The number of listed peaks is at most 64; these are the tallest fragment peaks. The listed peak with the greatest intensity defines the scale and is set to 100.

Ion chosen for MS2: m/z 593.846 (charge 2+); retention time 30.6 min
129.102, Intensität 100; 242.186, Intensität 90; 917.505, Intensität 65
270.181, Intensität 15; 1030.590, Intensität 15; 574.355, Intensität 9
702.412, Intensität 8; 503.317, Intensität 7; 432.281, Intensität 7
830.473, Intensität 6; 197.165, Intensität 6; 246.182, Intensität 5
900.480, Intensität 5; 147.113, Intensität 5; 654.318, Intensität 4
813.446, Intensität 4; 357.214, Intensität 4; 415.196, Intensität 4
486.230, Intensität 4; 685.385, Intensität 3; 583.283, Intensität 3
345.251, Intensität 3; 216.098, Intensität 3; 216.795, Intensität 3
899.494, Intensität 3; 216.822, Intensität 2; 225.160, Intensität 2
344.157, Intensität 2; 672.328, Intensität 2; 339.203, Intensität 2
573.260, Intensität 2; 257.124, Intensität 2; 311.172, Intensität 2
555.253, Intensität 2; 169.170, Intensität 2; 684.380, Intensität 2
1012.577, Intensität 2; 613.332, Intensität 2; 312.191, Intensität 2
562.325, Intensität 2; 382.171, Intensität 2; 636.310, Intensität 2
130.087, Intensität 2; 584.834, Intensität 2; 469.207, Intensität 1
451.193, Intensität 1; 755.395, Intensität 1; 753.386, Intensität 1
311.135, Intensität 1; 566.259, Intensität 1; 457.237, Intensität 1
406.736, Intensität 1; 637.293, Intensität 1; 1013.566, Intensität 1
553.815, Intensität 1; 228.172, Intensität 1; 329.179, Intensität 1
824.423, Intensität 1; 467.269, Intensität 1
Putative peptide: [Carbamidomethyl]-VLSQQAASVVK
Reliability: 75%
Other contenders: something unlisted (25%)
Annotation:
a1: 129.10
a2: 242.19
y9: 917.51
b2: 270.18
y10: 1030.59
y6: 574.36
y7: 702.41
y5: 503.32
y4: 432.28
y8: 830.47
y2: 246.18
y9-NH3: 900.48
y1: 147.11
y8-NH3: 813.45
b3: 357.21
int(SQQA): 415.20
y7-NH3: 685.39
y3: 345.25
int(SQ): 216.10
y9-H2O: 899.49
int(SQQ): 344.16
b3-H2O: 339.20
int(QQ): 257.12
int(LSQ-H2O): 311.17
y10-H2O: 1012.58
b5: 613.33
y1-NH3: 130.09
precursor-H2O++: 584.83
b7: 755.40
int(LSQQ): 457.24
y8-H2O++: 406.74
y10-NH3: 1013.57
y2-H2O: 228.17
int(LSQ): 329.18
b8-H2O: 824.42

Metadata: This sample is of Homo sapiens origin. Cleaved with trypsin. Note that the data were acquired on Q Exactive with HCD fragmentation.